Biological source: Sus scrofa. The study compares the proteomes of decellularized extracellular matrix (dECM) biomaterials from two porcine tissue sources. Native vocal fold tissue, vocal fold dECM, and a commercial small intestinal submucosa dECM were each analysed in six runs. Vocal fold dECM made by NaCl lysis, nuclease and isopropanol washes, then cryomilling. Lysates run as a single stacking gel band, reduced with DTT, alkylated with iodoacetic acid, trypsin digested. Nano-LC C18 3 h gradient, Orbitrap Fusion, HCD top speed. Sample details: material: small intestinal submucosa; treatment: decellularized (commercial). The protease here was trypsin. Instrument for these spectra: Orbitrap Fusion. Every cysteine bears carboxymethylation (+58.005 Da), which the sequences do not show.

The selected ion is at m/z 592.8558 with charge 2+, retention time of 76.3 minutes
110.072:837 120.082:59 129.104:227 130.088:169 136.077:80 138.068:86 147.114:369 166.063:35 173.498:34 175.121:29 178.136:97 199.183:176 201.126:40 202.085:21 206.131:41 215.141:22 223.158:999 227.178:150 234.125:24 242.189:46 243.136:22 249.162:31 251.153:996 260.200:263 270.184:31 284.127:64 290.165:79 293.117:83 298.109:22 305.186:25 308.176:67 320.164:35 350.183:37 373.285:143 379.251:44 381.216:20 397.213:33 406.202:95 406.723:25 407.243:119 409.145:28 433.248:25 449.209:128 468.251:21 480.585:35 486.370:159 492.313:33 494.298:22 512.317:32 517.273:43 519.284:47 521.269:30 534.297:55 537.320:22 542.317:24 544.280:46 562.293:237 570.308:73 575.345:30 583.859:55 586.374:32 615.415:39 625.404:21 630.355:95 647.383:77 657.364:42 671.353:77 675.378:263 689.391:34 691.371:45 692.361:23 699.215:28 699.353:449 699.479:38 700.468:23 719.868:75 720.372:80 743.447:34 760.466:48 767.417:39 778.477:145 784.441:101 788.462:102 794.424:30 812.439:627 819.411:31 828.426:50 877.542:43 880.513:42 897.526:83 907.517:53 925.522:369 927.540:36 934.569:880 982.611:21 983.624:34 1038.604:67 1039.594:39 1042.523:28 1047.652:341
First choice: HLGVYELLLK
Reliability: almost certain
Modified residues: none | Chemical formula: C57H93N13O14 | Measured neutral mass: 1183.697 Da
Peak labels:
mz,ion
110.072,H immonium
129.104,y1-H2O
130.088,y1-NH3
136.077,Y immonium
147.114,y1
199.183,int LL-CO
215.141,int EL-CO
223.158,a2
227.178,int LL
242.189,y2-H2O
243.136,int EL
251.153,b2
260.200,y2
270.184,int LGV
290.165,b3-H2O
293.117,int YE
308.176,b3
320.164,int GVY
350.183,b6 2+
373.285,y3
379.251,a4
406.202,int YEL
406.723,b7 2+
407.243,b4
433.248,int LGVY
449.209,int GVYE
486.370,y4
519.284,int YELL
542.317,a5
570.308,b5
583.859,precursor-H2O 2+
615.415,y5
699.353,b6
760.466,y6-H2O
778.477,y6
784.441,a7
794.424,b7-H2O
812.439,b7
877.542,y7
897.526,a8
907.517,b8-H2O
925.522,b8
934.569,y8
1038.604,b9
1047.652,y9